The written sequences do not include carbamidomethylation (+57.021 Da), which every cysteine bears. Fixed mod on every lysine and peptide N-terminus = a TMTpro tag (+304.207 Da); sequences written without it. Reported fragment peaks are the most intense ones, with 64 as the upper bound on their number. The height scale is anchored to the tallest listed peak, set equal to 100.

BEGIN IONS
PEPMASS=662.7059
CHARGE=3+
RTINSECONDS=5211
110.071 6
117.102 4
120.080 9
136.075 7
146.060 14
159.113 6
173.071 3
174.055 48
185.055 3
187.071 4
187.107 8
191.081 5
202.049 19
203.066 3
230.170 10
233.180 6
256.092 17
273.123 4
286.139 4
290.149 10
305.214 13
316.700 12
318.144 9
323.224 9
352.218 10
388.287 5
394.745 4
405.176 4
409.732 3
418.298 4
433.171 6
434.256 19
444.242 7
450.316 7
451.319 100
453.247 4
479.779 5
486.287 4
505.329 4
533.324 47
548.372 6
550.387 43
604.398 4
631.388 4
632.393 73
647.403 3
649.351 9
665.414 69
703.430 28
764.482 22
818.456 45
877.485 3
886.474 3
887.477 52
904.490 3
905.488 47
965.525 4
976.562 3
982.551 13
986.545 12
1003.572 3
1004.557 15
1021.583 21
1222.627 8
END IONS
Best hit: EVVADSVW(diox)VDVK
Conf.: 90%
Modified residues: dioxidation on W8
Elemental formula: C77[13C]14H146N16[15N]4O28
Share of listed intensity explained: 71%
Bond coverage: 11 of 11
Neutral mass: 1985.096 Da
Stretches of unproven order: none
Matched peaks: 451.319 is y1, 632.393 is b3, 665.414 is y3, 887.477 is b6-H2O, 533.324 is b2, 905.488 is b6, 818.456 is b5, 550.387 is y2, 703.430 is b4, 764.482 is y4, 434.256 is b1, 1004.557 is b7, 982.551 is y5, 305.214 is cleaved tag, 986.545 is b7-H2O, 290.149 is int VW(diox)-CO, 318.144 is int VW(diox), 1222.627 is b8, 187.107 is int SV, 433.171 is int W(diox)VD, 159.113 is int SV-CO, 187.071 is int AD, 405.176 is int SVW(diox), 965.525 is y5-NH3, 505.329 is a2, 286.139 is int VAD, 604.398 is a3, 976.562 is a7, 185.055 is int DS-H2O, 203.066 is int DS, 647.403 is y3-H2O

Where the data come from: The sample was sourced from Homo sapiens. The enzyme used for digestion was trypsin. Setup: Orbitrap Exploris 480, HCD.